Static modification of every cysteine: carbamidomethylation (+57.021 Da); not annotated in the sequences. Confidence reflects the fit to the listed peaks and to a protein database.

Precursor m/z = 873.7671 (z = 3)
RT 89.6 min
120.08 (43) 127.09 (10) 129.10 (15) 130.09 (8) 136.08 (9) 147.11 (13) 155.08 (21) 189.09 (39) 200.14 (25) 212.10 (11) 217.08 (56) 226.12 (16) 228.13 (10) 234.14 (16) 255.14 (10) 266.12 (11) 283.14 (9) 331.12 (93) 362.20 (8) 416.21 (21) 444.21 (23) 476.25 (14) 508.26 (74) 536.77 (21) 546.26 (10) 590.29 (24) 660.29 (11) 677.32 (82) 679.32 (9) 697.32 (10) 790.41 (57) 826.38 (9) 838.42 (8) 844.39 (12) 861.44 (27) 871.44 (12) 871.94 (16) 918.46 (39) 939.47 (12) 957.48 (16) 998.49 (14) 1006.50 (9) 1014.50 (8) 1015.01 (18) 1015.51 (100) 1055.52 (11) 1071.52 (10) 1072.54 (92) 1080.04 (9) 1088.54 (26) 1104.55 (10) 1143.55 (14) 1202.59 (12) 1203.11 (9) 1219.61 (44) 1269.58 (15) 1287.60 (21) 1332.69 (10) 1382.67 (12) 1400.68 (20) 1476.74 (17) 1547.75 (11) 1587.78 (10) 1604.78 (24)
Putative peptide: SENLFTSVHQGSIFGPGALSNNQSK
Certainty: very high, 99%
Other candidates: nothing close
Mods: none
Formula: C113H175N33O39
Mass error: +2.7 ppm
Matched intensity: 89%
Cleavages seen: 19 of 24
Organism: Trichoplusia ni
Observed mass: 2618.279 Da
Residues whose order the peaks leave open: S1-E2, T6-V8, H9-Q10, G11-S12
Ion assignments: 120.08 imm F | 127.09 int GP-CO | 129.10 y1-H2O | 130.09 y1-NH3 | 147.11 y1 | 155.08 int GP | 189.09 a2 | 200.14 int NL-CO | 212.10 int GPG | 217.08 b2 | 226.12 int PGA | 228.13 int NL | 234.14 y2 | 266.12 int HQ | 283.14 int GPGA | 331.12 b3 | 362.20 y3 | 416.21 a4 | 444.21 b4 | 476.25 y4 | 508.26 y10^2+ | 536.77 y11^2+ | 590.29 y5 | 660.29 y6-NH3 | 677.32 y6 | 790.41 y7 | 861.44 y8 | 871.44 y17^2+ | 871.94 y17^2+ M+1 | 918.46 y9 | 998.49 y10-NH3 | 1006.50 b20-H2O^2+ | 1015.01 y20^2+ | 1015.51 y10 | 1055.52 y11-NH3 | 1072.54 y11 | 1080.04 y21-NH3^2+ | 1088.54 y21^2+ | 1143.55 b10 | 1219.61 y12 | 1269.58 b12-H2O | 1287.60 b12 | 1332.69 y13 | 1382.67 b13-H2O | 1400.68 b13 | 1476.74 y15 | 1547.75 b14 | 1587.78 y16-NH3 | 1604.78 b15

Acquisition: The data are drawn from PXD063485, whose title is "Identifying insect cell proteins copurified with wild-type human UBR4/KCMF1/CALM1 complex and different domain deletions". This one is from Trichoplusia ni. Recorded for this sample: strain: High Five cells; material: purified recombinant human UBR4/KCMF1/CALM1 complex with copurified insect proteins; extract: HisTrap affinity and size-exclusion purification. Proteolysis was carried out with trypsin. Acquired on Orbitrap Exploris 480 with HCD.